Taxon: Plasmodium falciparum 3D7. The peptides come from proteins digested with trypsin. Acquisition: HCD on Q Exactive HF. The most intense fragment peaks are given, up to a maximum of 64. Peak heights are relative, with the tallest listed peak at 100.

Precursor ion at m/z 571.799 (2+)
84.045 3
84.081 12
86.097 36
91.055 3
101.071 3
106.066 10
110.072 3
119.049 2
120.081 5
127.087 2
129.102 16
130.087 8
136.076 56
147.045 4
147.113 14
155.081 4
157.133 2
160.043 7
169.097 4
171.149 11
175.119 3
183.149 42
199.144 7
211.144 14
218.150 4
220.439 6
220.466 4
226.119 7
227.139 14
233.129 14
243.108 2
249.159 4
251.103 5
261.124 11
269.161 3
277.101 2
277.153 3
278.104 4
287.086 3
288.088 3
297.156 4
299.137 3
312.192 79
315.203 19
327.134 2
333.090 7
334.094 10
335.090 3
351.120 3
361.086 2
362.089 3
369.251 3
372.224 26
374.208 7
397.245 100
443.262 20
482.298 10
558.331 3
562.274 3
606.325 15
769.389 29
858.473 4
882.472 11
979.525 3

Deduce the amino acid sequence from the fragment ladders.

The precursor sits at m/z 571.799 with charge 2+, so the neutral mass is 1141.583 Da.

The y series is read from the C-terminus and starts from water plus a proton (19.018):
y1 147.113: +128.095 = K
y2 218.150: +71.037 = A
y3 315.203: +97.053 = P
y4 372.224: +57.021 = G
y5 443.262: +71.038 = A
y6 606.325: +163.063 = Y
y7 769.389: +163.064 = Y
y8 882.472: +113.083 = L/I
y9 979.525: +97.053 = P
Delta mass, final y ion to intact peptide (MH+): 163.07 = Y

For the b series, read from the N-terminus and start from a proton (1.007):
b2 261.124: +260.117 = a gap that could be L/I + M(+15.99), or P + Y
b3 374.208: +113.084 = L/I

Answer: the peptide is YPIYYAGPAK, with calculated mass 1141.581 Da. Note that the steps do not separate L from I.

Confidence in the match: 0.99
Identified fragments: 136.08 Y immonium | 86.10 L/I immonium | 769.39 y7 | 372.22 y4 | 443.26 y5 | 315.20 y3 | 129.10 y1-H2O | 606.33 y6 | 147.11 y1 | 233.13 a2 | 84.08 K-NH3 immonium | 882.47 y8 | 261.12 b2 | 130.09 y1-NH3 | 226.12 int(AGP) | 374.21 b3 | 297.16 int(AGPA) | 218.15 y2 | 979.53 y9